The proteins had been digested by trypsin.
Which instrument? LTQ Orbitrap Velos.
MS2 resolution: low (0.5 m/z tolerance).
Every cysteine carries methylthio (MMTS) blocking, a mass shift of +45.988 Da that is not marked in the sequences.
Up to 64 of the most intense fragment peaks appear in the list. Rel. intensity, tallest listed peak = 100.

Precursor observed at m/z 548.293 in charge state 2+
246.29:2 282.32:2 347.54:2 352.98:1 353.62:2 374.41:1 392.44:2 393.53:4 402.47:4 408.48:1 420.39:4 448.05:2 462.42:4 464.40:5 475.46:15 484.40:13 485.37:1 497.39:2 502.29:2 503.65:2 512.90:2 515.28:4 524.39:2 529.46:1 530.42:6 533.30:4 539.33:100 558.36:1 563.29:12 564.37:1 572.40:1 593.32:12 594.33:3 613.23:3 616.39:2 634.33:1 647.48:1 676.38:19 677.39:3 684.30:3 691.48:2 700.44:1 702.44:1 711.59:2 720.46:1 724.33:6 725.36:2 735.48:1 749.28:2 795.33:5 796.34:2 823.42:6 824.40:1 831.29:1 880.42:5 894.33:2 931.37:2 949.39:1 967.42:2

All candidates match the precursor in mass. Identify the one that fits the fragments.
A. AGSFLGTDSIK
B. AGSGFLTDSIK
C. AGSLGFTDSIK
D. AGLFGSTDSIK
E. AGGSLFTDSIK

Choose B, AGSGFLTDSIK.

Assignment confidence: probable
Assignments: 475.46 = y9-H2O(2+) | 484.40 = y9(2+) | 512.90 = y10(2+) | 515.28 = b6-H2O | 533.30 = b6 | 539.33 = p-H2O(2+) | 563.29 = y5 | 564.37 = y5 M+1 | 676.38 = y6 | 677.39 = y6 M+1 | 823.42 = y7 | 824.40 = y7 M+1 | 880.42 = y8 | 967.42 = y9